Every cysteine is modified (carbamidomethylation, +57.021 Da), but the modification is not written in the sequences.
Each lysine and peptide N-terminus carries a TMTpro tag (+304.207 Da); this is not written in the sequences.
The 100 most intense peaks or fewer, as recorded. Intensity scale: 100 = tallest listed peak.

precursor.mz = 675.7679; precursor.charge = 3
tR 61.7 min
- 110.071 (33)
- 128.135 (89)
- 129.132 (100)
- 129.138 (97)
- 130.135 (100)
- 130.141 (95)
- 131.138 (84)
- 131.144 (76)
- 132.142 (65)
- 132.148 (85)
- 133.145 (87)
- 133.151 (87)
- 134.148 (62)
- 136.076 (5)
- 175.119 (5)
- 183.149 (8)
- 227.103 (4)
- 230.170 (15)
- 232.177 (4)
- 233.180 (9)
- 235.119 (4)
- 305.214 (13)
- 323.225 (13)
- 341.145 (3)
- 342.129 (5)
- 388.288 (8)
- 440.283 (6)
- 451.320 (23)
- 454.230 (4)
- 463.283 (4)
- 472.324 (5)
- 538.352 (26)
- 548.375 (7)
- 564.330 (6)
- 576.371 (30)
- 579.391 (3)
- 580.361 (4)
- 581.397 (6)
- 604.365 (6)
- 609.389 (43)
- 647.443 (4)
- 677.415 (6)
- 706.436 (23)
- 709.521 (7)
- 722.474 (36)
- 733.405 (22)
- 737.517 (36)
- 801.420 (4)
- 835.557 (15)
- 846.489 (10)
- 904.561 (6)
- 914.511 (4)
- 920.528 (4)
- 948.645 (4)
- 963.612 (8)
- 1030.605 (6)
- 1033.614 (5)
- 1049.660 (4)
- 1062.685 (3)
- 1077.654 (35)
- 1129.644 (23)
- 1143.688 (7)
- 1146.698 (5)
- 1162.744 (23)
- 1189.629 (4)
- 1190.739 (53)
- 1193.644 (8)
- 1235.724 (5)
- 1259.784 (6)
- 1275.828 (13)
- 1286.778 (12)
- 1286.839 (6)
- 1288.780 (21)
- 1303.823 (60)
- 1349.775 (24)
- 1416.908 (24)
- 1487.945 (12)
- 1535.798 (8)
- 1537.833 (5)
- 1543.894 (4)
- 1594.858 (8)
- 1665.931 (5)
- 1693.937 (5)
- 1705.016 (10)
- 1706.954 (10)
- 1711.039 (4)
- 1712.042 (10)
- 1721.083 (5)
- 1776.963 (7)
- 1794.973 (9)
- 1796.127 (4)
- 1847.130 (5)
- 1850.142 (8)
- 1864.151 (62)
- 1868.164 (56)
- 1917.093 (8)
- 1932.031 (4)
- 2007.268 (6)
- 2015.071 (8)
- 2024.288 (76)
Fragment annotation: tag reporter at 128.135 | tag reporter at 129.132 | tag reporter at 129.138 | tag reporter at 130.135 | tag reporter at 130.141 | tag reporter at 131.138 | tag reporter at 131.144 | tag reporter at 132.142 | tag reporter at 132.148 | tag reporter at 133.145 | tag reporter at 133.151 | tag reporter at 134.148 | intact tag at 305.214 | PEN internal at 341.145 | y1 at 451.320 | PENL internal at 454.230 | y2 at 538.352 | y3 at 609.389 | a1 at 709.521 | y4 at 722.474 | b1 at 737.517 | y5 at 835.557 | y6 at 948.645 | b3 at 963.612 | a4 at 1049.660 | y7 at 1062.685 | b4 at 1077.654 | a5 at 1162.744 | b5 at 1190.739 | a6 at 1275.828 | y9 at 1288.780 | b6 at 1303.823 | b7 at 1416.908 | b8 at 1487.945
Best match: KPENLLLASK
Match confidence: high
PTMs: only the fixed ones; Elemental formula: C74[13C]21H164N16[15N]6O24; Residues whose order the peaks leave open: P2-E3

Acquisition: The sample derives from Rattus norvegicus. Sample details: material: hippocampus; time: aged (70 weeks old at start); tmt mix: ethanol gavage and water gavage rats; fraction: 5. Digestion enzyme: trypsin. Spectra from Q Exactive HF.